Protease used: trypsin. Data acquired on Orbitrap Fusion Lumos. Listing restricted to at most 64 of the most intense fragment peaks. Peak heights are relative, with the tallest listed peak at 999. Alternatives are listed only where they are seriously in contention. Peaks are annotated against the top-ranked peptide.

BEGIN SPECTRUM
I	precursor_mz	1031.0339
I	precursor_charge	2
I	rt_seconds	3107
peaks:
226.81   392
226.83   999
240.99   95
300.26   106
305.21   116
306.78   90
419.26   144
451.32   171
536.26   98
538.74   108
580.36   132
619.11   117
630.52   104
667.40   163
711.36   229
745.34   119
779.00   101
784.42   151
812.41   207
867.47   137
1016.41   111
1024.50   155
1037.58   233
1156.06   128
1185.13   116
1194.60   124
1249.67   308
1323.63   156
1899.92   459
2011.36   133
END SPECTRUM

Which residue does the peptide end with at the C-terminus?
K, lysine.

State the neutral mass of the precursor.
Taking the proton mass 1.00728 off the m/z and then multiplying by 2 gives 2060.053 Da.

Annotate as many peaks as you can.
451.32 = y1 +K[TMTpro], 580.36 = y2 +Q[Deamidated], 667.40 = y3 +S, 867.47 = y5 +EA, 1037.58 = y7 +AV, 1249.67 = y9 +PD, 419.26 = b1 +[TMTpro]-N, 711.36 = b3 +YE, 812.41 = b4 +T, 1024.50 = b6 +PD, 1194.60 = b8 +AV, 1323.63 = b9 +E, 305.21 = tag ion

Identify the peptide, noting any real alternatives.
* [TMTpro]-NYETPDAVEASQ[Deamidated]K[TMTpro]	very strong, 99%

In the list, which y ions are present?
y1, y2, y3, y5, y7 and y9.

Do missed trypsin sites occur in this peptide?
Missed sites: 0.

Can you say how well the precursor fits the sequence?
Theoretical m/z 1031.0352; mass error -1.3 ppm.

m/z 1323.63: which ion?
m/z 1323.63 is identified as b9, representing the first 9 residues (NYETPDAVE), charge 1+.